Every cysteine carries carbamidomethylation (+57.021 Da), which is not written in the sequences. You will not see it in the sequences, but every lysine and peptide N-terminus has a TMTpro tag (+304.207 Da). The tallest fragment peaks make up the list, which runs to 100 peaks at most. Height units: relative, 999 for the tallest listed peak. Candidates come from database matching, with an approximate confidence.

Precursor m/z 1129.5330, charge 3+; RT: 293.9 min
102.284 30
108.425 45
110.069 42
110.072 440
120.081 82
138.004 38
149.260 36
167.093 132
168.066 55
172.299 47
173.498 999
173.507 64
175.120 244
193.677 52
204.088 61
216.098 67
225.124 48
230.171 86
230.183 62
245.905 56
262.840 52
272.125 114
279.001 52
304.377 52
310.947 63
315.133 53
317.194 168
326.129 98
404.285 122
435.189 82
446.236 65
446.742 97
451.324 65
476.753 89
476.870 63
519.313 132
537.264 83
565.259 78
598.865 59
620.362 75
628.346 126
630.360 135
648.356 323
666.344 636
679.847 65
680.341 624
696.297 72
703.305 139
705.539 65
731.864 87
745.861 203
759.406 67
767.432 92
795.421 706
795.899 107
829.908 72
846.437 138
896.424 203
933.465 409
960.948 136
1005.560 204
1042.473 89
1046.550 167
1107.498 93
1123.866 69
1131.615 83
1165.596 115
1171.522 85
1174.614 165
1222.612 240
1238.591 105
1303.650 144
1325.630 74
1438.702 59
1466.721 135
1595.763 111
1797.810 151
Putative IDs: {"VDEFPLCGHMVSDEYEQLSSEALEAAR": "very strong, 99%"}
Chemical formula: C139[13C]7H225N35[15N]2O51S2; Theoretical neutral mass: 3385.5767 Da; Mass error: +0.1 ppm; Intensity explained: 59%; Cleavages seen: 22 of 26; Observed mass: 3385.577 Da; Order not fixed by the main ion series: P5-L6, S12-D13, A22-L23
Peak identities:
imm(H): 110.072
imm(F): 120.081
y1: 175.120
int. EAA: 272.125
y3: 317.194
int. GHM: 326.129
b1: 404.285
y4: 446.236
b2: 519.313
int. PLCGH: 565.259
a3: 620.362
y6: 630.360
b3: 648.356
b9(2+): 680.341
int. PLCGHM: 696.297
b10(2+): 745.861
y7: 759.406
a4: 767.432
b4: 795.421
b12-18(2+): 829.908
y8: 846.437
b13(2+): 896.424
y9: 933.465
b14(2+): 960.948
b6: 1005.560
b15(2+): 1042.473
y10: 1046.550
precursor-17(3+): 1123.866
b7: 1165.596
y11: 1174.614
b8: 1222.612
y12: 1303.650
y13: 1466.721
y14: 1595.763
y16: 1797.810

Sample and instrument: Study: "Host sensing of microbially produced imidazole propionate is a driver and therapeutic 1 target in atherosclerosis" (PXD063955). The biological source of the sample is Mus musculus. Enzyme: trypsin. Spectra were recorded on Orbitrap Fusion using HCD fragmentation.